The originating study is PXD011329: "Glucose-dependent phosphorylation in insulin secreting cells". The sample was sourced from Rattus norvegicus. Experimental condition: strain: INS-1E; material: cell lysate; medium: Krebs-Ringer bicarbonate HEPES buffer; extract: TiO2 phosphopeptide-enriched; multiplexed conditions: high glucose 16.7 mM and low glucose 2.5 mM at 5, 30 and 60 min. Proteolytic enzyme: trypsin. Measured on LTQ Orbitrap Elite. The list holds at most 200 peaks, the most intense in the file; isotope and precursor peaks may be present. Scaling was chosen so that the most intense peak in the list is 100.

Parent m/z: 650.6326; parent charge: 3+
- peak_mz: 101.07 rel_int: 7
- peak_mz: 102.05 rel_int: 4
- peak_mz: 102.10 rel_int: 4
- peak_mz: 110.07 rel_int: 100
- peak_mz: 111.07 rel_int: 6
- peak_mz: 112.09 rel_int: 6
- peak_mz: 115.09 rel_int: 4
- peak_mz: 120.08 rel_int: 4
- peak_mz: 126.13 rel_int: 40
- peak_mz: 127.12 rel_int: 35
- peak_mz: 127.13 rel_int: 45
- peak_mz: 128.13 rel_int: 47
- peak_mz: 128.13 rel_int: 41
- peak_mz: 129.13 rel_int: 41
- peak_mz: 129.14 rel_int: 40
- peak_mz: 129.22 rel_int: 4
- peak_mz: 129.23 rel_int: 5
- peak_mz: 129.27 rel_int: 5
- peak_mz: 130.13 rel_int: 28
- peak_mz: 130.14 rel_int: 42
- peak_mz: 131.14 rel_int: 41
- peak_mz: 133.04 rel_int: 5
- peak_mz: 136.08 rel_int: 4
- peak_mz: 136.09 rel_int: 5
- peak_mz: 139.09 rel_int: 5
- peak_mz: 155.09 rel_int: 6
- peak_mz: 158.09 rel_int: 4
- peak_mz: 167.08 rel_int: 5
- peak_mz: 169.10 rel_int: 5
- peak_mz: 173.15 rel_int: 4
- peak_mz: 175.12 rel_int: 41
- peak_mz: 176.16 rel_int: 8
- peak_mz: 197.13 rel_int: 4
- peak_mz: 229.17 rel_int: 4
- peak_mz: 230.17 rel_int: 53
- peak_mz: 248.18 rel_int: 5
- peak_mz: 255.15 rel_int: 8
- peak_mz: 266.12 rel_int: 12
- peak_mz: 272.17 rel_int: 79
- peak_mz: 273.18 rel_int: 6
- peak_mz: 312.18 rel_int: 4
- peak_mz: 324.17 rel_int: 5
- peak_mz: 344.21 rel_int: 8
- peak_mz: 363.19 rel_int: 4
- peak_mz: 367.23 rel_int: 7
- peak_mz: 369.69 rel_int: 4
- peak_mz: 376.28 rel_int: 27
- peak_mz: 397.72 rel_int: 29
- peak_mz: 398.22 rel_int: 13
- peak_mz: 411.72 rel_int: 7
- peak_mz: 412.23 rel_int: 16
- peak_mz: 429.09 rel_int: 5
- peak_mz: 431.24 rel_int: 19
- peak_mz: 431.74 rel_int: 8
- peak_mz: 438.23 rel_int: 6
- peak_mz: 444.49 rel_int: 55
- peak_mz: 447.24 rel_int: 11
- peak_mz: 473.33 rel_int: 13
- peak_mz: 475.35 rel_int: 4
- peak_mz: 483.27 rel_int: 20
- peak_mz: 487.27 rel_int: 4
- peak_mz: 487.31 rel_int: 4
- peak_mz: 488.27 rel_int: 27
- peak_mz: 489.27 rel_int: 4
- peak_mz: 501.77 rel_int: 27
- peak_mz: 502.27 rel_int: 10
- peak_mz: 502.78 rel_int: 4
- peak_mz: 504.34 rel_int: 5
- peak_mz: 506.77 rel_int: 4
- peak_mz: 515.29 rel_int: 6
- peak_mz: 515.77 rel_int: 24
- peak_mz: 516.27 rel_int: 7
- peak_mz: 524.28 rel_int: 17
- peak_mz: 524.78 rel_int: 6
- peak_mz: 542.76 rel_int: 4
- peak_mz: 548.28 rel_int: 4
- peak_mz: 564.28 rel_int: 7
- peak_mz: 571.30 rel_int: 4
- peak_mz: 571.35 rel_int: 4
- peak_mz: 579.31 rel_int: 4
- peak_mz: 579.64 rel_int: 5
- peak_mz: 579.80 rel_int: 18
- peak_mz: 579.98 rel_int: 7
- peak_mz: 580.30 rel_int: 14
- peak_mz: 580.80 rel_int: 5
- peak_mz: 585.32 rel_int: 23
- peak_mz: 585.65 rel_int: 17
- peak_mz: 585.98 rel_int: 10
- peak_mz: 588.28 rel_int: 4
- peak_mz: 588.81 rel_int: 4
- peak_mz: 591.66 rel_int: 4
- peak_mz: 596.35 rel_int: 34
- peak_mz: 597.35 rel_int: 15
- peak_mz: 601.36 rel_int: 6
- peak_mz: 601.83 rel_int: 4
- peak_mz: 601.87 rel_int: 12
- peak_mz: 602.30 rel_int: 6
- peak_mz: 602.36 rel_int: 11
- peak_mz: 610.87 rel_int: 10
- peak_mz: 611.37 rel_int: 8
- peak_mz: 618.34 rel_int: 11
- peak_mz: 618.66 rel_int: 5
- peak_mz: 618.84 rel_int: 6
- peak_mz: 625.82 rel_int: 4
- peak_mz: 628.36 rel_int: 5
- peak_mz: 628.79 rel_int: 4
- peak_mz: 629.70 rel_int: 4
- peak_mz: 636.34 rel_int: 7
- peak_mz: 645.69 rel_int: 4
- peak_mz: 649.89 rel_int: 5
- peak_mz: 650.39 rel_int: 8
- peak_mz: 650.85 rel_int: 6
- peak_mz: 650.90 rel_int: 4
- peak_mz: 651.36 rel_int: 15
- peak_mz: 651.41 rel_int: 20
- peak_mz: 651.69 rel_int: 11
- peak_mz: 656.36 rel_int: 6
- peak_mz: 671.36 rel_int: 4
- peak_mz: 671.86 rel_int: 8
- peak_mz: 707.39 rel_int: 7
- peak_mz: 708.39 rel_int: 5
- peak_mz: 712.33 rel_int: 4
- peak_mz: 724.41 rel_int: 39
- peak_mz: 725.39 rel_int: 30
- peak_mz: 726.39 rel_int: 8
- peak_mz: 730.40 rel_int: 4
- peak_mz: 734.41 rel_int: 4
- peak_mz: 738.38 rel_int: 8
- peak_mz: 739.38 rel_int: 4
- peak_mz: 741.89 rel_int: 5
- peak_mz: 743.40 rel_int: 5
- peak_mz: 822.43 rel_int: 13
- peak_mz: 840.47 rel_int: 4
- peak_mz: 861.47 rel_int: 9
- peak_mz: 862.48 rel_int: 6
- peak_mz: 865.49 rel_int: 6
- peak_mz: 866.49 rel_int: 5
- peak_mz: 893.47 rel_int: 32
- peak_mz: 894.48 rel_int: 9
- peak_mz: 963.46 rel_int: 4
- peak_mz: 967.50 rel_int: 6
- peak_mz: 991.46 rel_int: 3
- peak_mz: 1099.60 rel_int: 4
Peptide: (+229.16)-NSGPAS(+79.97)PAHQLAAS(+79.97)PR 0.99
Mods: a TMT 6/10/11-plex tag on the N-terminus, phosphorylation on S6 and phosphorylation on S14; Molecular formula: C73[13C]4H127N24[15N]O30P2; Theoretical neutral mass: 1948.8760 Da; Error: -0.0 ppm; Backbone bonds with an ion: 10 of 15; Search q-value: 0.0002; Species: Rattus norvegicus; Measured neutral mass: 1948.876 Da
Explained peaks:
101.07: Imm-Q
110.07: Imm-H
111.07: Imm-H isotope
112.09: Imm-R-NH3
126.13: reporter
127.12: reporter
127.13: reporter
128.13: reporter
128.13: reporter
129.13: reporter
129.14: reporter
130.13: reporter
130.14: reporter
131.14: reporter
158.09: y1-NH3
169.10: int PA
175.12: y1
230.17: tag ion
255.15: y2-NH3
266.12: int HQ
272.17: y2
273.18: y2 isotope
344.21: b1
412.23: y4-H3PO4
431.24: b2
483.27: y5-H3PO4
488.27: b3
489.27: b3 isotope
515.29: y10-H3PO4++
515.77: b9-H3PO4++
516.27: b9-H3PO4++ isotope
564.28: y10++
579.80: b10-H3PO4++
580.30: b10-H3PO4++ isotope
585.32: b4
596.35: y6-H3PO4
597.35: y6-H3PO4 isotope
618.34: int PAHQLA
628.36: a5
628.79: b10++
636.34: b11-H3PO4++
656.36: b5
671.86: b12-H3PO4++
712.33: b12-NH3++
724.41: y7-H3PO4
725.39: b6-H3PO4
726.39: b6-H3PO4 isotope
822.43: b7-H3PO4
861.47: y8-H3PO4
893.47: b8-H3PO4
894.48: b8-H3PO4 isotope
991.46: b8